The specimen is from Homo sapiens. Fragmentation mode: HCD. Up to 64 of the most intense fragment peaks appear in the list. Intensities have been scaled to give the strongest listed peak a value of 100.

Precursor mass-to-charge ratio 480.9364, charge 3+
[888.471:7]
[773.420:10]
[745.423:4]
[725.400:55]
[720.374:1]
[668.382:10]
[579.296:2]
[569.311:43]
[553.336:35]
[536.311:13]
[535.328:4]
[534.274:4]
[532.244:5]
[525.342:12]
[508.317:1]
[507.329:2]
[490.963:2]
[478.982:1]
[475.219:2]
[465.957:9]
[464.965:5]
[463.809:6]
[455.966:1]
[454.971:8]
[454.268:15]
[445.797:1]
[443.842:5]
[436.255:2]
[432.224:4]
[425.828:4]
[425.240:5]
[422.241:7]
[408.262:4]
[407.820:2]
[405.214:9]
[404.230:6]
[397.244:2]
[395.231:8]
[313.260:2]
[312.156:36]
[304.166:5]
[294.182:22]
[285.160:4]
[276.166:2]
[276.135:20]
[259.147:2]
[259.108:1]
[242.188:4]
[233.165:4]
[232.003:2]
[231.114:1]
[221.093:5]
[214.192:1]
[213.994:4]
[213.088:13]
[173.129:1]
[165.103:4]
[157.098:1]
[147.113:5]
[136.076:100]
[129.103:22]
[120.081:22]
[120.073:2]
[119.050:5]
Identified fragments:
136.076: immonium Y
725.400: y6
569.311: y4
312.156: PDV internal
553.336: b5
129.103: y1-H2O
294.182: y2
120.081: immonium F
276.135: FQ internal
454.268: b4
213.088: PD internal
536.311: b5-NH3
525.342: a5
773.420: b7
668.382: y5
405.214: y3-NH3
422.241: y3
888.471: y7
404.230: y3-H2O
532.244: PDVYG internal
147.113: y1
221.093: YG internal
425.240: LPDV internal
304.166: GVF internal
285.160: y4^2+
535.328: b5-H2O
242.188: b2
745.423: a7
432.224: GVFQ internal
475.219: PDVY internal
436.255: b4-H2O
157.098: GV internal
214.192: a2
Possible peptides:
1. KLPDVYGVFQFK, probability 0.99
Modified residues: none; Formula: C71H105N15O17; Mass error: +4.2 ppm; Taxon: Homo sapiens